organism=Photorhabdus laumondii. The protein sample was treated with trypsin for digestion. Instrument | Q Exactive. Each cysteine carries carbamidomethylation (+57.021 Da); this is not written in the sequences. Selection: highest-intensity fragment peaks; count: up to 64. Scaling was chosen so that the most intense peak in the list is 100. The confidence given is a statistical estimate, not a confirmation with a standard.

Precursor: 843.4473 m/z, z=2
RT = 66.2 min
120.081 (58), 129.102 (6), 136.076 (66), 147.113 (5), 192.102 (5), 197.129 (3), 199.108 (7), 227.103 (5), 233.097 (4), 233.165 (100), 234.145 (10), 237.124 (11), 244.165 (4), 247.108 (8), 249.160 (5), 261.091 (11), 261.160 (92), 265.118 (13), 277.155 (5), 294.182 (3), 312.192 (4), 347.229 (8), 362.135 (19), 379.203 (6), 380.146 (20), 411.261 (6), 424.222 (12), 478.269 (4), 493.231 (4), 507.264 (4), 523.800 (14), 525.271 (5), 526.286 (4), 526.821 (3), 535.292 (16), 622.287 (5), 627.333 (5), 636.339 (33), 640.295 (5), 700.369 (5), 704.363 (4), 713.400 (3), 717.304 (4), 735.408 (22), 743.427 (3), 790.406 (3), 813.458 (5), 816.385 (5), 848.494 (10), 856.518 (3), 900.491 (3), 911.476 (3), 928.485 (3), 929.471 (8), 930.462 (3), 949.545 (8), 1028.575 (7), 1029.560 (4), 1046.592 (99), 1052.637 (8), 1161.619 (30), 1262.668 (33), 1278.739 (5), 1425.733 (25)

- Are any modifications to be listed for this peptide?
  Modifications to report: none.

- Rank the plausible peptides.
  #1 FLYTDPTLVTGMLSK | very high

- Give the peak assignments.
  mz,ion
147.113,y1
234.145,y2
347.229,y3
478.269,y4
535.292,y5
636.339,y6
735.408,y7
848.494,y8
949.545,y9
1046.592,y10
523.800,y10(2+)
1161.619,y11
1262.668,y12
1425.733,y13
261.160,b2
424.222,b3
525.271,b4
640.295,b5
129.102,y1-18
1028.575,y10-18
1029.560,y10-17
704.363,y13-18(2+)
507.264,b4-18
622.287,b5-18
233.165,a2
199.108,int PT
237.124,int YT-28
247.108,int YT-18
249.160,int LY-28
265.118,int YT
277.155,int LY
294.182,int PTL-18
312.192,int PTL
362.135,int YTD-18
380.146,int YTD
411.261,int PTLV
493.231,int LYTD
120.081,immonium F
136.076,immonium Y